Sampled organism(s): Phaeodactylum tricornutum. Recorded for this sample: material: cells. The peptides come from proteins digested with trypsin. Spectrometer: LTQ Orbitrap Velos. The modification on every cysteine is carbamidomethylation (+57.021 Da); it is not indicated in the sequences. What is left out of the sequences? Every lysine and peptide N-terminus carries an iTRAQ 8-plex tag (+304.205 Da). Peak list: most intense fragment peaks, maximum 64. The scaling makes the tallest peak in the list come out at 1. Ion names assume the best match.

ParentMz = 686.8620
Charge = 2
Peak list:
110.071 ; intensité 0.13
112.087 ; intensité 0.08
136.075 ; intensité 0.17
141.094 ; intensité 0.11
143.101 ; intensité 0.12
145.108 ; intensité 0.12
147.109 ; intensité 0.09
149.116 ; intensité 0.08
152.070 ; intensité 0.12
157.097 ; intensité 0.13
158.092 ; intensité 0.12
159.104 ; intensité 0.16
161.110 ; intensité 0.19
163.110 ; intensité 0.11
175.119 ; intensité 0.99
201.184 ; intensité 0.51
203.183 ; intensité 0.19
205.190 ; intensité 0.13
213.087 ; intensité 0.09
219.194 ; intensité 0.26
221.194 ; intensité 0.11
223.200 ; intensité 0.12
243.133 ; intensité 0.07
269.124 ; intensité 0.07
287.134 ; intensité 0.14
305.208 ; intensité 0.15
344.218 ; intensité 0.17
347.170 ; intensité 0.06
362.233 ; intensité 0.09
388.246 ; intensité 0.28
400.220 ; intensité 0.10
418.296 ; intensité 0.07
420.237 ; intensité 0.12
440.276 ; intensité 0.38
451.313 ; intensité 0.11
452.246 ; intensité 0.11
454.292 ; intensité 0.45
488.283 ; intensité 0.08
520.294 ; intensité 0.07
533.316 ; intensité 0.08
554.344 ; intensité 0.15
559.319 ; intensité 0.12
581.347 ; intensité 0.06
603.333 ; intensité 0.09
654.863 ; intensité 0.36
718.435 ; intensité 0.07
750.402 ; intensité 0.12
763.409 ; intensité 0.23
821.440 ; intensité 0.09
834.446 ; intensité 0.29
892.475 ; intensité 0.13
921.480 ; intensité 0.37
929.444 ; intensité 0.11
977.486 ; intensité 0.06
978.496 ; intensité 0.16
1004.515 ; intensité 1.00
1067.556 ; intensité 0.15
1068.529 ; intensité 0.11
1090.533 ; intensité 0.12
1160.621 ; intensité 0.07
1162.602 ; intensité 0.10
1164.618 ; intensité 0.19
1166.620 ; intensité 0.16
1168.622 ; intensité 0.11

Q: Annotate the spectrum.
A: [(175.12, "y1+ +R"), (488.28, "y4+ +ALE"), (559.32, "y5+ +A"), (763.41, "y7+ +GF"), (834.45, "y8+ +A"), (921.48, "y9+ +S"), (452.25, "b1+ +M(+15.99)"), (158.09, "y1-NH3+"), (287.13, "y2-NH3+"), (400.22, "y3-NH3+"), (821.44, "b6-CH4SO+"), (654.86, "parent-CH4SO++"), (347.17, "internal-AGFA"), (112.09, "Imm-R-NH3")]

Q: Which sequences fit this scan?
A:
#1 M(+15.99)SAGFAALER - very high, 99%

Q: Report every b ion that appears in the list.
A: b1.

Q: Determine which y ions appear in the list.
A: y1, y4, y5, y7, y8 and y9.